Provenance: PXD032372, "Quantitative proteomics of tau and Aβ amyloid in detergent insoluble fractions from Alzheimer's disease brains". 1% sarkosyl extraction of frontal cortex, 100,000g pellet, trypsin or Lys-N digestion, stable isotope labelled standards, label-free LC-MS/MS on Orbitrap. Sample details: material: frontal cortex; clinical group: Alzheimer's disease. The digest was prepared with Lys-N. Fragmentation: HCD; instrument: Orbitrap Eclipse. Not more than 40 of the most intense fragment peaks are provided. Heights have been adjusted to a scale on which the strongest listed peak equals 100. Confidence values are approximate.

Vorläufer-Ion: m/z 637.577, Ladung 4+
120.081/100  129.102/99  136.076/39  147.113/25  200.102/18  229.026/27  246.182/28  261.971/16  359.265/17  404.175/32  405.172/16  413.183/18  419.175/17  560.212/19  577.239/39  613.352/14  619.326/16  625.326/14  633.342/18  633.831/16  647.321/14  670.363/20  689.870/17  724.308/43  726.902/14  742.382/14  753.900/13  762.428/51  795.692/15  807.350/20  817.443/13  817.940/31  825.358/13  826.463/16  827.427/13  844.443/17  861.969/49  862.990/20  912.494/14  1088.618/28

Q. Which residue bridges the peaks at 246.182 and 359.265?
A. It works out to 113.083, which fits leucine or isoleucine (L/I) (residue mass 113.084).

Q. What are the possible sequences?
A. KSC[Carbamidomethyl]SNFTAQALNHGTETEVLLVK - secure

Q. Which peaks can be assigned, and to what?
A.
| m/z | ion |
|---|---|
| 120.081 | F immonium |
| 129.102 | y(1)-H2O |
| 147.113 | y(1) |
| 200.102 | internal-AQ |
| 246.182 | y(2) |
| 359.265 | y(3) |
| 404.175 | b(7)-H2O^2+ |
| 413.183 | b(7)^2+ |
| 560.212 | b(5)-NH3 |
| 577.239 | b(5) |
| 613.352 | y(11)^2+ |
| 670.363 | y(12)^2+ |
| 724.308 | b(6) |
| 726.902 | y(13)^2+ |
| 753.900 | y(14)-NH3^2+ |
| 762.428 | y(14)^2+ |
| 807.350 | b(7)-H2O |
| 817.443 | y(15)-H2O^2+ |
| 817.940 | y(15)-NH3^2+ |
| 825.358 | b(7) |
| 826.463 | y(15)^2+ |
| 861.969 | y(16)^2+ |
| 912.494 | y(17)^2+ |
| 1088.618 | y(10) |

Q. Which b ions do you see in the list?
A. b5, b6 and b7.

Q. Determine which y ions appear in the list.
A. y1, y2, y3, y10, y11, y12, y13, y14, y15, y16 and y17.

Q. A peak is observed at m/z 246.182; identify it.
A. mz=246.182; ion=y(2); description=the last 2 residues (VK), charge 1+